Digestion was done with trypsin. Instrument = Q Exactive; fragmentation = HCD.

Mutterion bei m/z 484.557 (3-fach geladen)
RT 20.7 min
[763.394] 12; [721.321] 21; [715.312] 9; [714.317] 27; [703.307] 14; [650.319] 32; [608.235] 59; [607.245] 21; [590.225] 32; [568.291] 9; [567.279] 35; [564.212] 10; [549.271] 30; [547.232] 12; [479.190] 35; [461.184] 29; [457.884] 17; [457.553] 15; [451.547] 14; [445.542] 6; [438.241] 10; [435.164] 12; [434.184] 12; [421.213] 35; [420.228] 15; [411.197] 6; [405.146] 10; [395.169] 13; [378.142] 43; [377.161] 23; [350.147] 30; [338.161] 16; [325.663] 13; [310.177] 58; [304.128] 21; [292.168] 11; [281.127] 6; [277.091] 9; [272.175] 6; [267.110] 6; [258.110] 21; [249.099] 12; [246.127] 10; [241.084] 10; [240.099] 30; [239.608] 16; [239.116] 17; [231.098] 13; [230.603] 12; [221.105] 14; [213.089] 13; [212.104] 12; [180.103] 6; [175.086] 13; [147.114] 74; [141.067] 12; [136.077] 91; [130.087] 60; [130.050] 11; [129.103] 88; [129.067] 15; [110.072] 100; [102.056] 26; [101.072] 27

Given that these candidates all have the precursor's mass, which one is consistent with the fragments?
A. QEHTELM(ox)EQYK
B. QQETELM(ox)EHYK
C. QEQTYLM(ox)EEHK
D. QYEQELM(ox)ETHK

Answer: A
The b and y ion matches total 7 for A, 2 for B, 2 for C and 1 for D.

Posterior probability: 99%
Labelled peaks:
mz,ion
101.072,a1
102.056,imm. E
110.072,imm. H
129.103,y1-18
130.087,y1-17
136.077,imm. Y
147.114,y1
213.089,internal-TE-18
221.105,internal-HT-18
231.098,internal-TE
239.116,internal-HT
239.608,b4-18(2+)
240.099,b2-18
241.084,b2-17
249.099,internal-EH-18
258.110,b2
267.110,internal-EH
292.168,y2-18
304.128,b5-18(2+)
310.177,y2
377.161,b3-18
378.142,b3-17
395.169,b3
405.146,internal-M(ox)EQ
420.228,y3-18
421.213,y3-17
434.184,b7-18(2+)
438.241,y3
479.190,b4-17
549.271,y4-18
567.279,y4
607.245,b5-18
608.235,b5-17
650.319,y5-64
714.317,y5
721.321,b6-17